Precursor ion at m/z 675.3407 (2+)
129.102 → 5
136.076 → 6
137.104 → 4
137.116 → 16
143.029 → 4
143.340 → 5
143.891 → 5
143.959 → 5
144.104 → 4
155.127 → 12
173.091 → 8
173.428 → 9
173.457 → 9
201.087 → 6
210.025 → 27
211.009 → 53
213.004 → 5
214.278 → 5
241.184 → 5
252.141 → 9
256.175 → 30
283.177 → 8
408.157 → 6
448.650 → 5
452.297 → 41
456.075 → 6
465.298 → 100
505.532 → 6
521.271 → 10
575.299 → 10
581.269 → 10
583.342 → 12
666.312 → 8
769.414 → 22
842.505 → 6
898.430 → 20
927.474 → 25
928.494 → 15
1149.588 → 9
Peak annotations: 137.116: y1-H2O | 155.127: y1 | 173.091: a2 | 201.087: b2 | 256.175: y2 | 452.297: y4 | 575.299: y9²⁺ | 581.269: b5 | 583.342: y5 | 769.414: y6 | 1149.588: y9
Peptide matches:
#1 AEDK[+8.0142]EWMPVTK[+8.0142] (prob. 99%)
Monoisotopic mass: 1348.6668 Da; Error: +0.0 ppm; Matched intensity: 32%; From protein: Small ribosomal subunit protein uS5 (RPS2, P15880); Species: Homo sapiens

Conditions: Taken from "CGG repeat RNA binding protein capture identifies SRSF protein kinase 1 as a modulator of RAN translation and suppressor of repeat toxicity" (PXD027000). Organism(s): Homo sapiens. Recorded for this sample: strain: HEK293T; material: cells; extract: FLAG pull-down of PP7-tagged RNA. Proteins were proteolysed with trypsin. Acquired on Orbitrap Fusion with HCD.